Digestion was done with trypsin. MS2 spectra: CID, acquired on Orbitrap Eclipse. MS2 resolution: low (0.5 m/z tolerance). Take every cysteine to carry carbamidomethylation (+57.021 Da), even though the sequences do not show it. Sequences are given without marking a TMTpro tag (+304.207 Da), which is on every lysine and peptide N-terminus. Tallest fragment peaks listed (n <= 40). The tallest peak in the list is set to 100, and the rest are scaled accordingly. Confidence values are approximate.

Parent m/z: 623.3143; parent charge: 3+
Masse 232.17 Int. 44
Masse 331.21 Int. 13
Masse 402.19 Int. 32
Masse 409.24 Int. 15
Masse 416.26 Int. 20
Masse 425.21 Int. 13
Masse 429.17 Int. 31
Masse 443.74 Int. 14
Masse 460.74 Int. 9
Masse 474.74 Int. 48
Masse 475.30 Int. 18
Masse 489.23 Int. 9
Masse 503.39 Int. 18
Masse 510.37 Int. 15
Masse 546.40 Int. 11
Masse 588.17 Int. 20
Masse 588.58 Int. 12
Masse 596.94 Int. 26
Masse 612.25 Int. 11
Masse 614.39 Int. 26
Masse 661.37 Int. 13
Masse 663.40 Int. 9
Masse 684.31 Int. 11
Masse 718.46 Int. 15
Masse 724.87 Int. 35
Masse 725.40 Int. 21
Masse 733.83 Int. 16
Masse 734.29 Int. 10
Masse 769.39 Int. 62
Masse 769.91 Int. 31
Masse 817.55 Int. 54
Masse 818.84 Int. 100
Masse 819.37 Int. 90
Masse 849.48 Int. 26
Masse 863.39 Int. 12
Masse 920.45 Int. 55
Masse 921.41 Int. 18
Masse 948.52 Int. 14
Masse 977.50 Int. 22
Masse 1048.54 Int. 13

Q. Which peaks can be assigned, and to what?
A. y2 at 232.17, y3 at 331.21, y4 at 402.19, y8 at 863.39, y9 at 920.45, y9++ at 460.74, y10++ at 510.37, b4 at 663.40, b5 at 849.48, b5++ at 425.21, b6 at 948.52, b6++ at 474.74, b7++ at 503.39, b10++ at 684.31, b11++ at 733.83, b12++ at 769.39, b13++ at 818.84, b11-H2O++ at 724.87, y9 M+1 at 921.41

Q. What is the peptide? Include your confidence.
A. {"EAASWVGCDSVAVGR": 0.99}